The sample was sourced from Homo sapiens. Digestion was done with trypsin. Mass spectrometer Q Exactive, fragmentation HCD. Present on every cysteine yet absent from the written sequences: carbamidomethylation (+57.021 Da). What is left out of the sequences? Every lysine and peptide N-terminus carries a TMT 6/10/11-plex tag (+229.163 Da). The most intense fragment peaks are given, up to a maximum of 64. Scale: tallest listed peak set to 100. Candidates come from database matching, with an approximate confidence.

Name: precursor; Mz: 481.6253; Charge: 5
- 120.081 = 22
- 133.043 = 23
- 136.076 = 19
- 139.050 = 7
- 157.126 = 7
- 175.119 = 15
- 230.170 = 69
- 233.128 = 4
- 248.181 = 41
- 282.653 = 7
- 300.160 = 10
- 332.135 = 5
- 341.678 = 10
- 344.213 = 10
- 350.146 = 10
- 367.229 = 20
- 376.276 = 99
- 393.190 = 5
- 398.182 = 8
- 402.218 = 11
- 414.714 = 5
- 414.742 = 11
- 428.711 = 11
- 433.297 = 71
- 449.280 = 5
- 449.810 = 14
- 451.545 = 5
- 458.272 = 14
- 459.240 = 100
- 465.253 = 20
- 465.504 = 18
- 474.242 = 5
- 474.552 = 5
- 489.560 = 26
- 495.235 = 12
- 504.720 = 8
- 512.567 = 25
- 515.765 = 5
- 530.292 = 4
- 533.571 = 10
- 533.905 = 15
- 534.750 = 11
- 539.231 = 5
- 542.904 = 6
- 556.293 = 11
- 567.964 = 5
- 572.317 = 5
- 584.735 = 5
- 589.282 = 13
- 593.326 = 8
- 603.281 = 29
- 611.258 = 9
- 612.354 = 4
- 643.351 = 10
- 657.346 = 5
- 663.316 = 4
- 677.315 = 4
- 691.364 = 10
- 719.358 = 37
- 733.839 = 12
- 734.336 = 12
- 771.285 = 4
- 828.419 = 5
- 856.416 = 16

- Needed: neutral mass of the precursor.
  Mass (neutral) 2403.090 Da, computed as (m/z − 1.00728) × 5.

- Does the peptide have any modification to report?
  No, none to report.

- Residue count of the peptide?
  Length: 16 residues.

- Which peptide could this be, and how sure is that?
  NDPYHPDHFNCANCGK (confidence 99%)

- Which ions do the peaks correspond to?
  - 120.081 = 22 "imm F"
- 133.043 = 23 "imm C(cam)"
- 136.076 = 19 "imm Y"
- 139.050 = 7 "none"
- 157.126 = 7 "none"
- 175.119 = 15 "none"
- 230.170 = 69 "cleaved tag"
- 233.128 = 4 "none"
- 248.181 = 41 "none"
- 282.653 = 7 "none"
- 300.160 = 10 "none"
- 332.135 = 5 "none"
- 341.678 = 10 "none"
- 344.213 = 10 "b1"
- 350.146 = 10 "internal-HPD"
- 367.229 = 20 "none"
- 376.276 = 99 "y1"
- 393.190 = 5 "none"
- 398.182 = 8 "internal-PYH"
- 402.218 = 11 "none"
- 414.714 = 5 "none"
- 414.742 = 11 "none"
- 428.711 = 11 "b5 2+"
- 433.297 = 71 "y2"
- 449.280 = 5 "none"
- 449.810 = 14 "none"
- 451.545 = 5 "b9 3+"
- 458.272 = 14 "none"
- 459.240 = 100 "b2"
- 465.253 = 20 "none"
- 465.504 = 18 "none"
- 474.242 = 5 "none"
- 474.552 = 5 "none"
- 489.560 = 26 "b10 3+"
- 495.235 = 12 "internal-PYHP"
- 504.720 = 8 "none"
- 512.567 = 25 "none"
- 515.765 = 5 "none"
- 530.292 = 4 "none"
- 533.571 = 10 "none"
- 533.905 = 15 "none"
- 534.750 = 11 "b7 2+"
- 539.231 = 5 "none"
- 542.904 = 6 "b11 3+"
- 556.293 = 11 "b3"
- 567.964 = 5 "none"
- 572.317 = 5 "none"
- 584.735 = 5 "none"
- 589.282 = 13 "none"
- 593.326 = 8 "y3"
- 603.281 = 29 "b8 2+"
- 611.258 = 9 "internal-PDHFN"
- 612.354 = 4 "none"
- 643.351 = 10 "none"
- 657.346 = 5 "none"
- 663.316 = 4 "none"
- 677.315 = 4 "none"
- 691.364 = 10 "a4"
- 719.358 = 37 "b4"
- 733.839 = 12 "b10 2+"
- 734.336 = 12 "b10 2+ isotope"
- 771.285 = 4 "internal-PDHFNC"
- 828.419 = 5 "a5"
- 856.416 = 16 "b5"

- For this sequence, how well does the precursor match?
  Theory gives m/z 481.6251; the error is then +0.5 ppm.

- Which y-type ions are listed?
  y1, y2 and y3.